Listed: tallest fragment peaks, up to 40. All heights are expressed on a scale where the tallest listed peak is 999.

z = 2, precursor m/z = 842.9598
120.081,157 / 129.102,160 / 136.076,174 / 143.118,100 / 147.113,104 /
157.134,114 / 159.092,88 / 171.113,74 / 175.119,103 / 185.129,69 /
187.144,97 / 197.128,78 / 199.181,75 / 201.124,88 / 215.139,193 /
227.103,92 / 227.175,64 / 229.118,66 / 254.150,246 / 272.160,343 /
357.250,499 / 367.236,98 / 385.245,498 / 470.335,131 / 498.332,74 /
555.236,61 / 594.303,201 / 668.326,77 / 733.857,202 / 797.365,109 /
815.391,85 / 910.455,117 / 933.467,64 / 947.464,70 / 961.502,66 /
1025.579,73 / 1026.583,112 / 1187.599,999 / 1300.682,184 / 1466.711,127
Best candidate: LTGIIPEEQAIELMK [high]
PTMs: none; Error: -4.0 ppm; Matched intensity: 73%; Bond coverage: 6 of 14; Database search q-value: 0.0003; Observed mass: 1683.905 Da; Stretches of unproven order: L1-T2, P6-E7, E8-M14
Ions assigned: {"y1": 147.113, "y8": 961.502, "y10": 1187.599, "y10++": 594.303, "y11": 1300.682, "b2": 215.139, "b3": 272.160, "b4": 385.245, "b5": 498.332, "y1-H2O": 129.102, "b2-H2O": 197.128, "b3-H2O": 254.150, "b4-H2O": 367.236, "a2": 187.144, "a4": 357.250, "a5": 470.335, "int. GI-CO": 143.118, "int. AI-CO": 157.134, "int. GI": 171.113, "int. AI": 185.129, "int. II-CO": 199.181, "int. PE": 227.103, "int. II": 227.175, "int. PEEQAI": 668.326}

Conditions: The peptides result from digestion with trypsin.